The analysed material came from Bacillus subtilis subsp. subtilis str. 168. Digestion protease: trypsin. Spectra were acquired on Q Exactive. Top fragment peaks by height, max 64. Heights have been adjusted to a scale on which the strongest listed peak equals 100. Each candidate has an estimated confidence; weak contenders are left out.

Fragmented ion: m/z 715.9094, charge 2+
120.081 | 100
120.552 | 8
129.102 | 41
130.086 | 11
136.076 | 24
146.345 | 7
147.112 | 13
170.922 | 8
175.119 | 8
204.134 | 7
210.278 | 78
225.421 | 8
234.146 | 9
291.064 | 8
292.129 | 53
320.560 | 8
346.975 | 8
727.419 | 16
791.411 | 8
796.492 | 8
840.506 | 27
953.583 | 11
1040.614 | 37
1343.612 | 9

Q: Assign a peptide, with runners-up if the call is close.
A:
#1 SGFVSIIGRPNVGK (prob. 99%)

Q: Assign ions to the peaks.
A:
120.08: imm(F)
129.10: y1-18
130.09: y1-17
147.11: y1
204.13: y2
292.13: b3
727.42: y7
840.51: y8
953.58: y9
1040.61: y10

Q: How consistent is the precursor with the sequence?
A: The calculated m/z is 715.9094, so the error is +0.1 ppm.

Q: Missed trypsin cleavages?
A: The peptide contains none.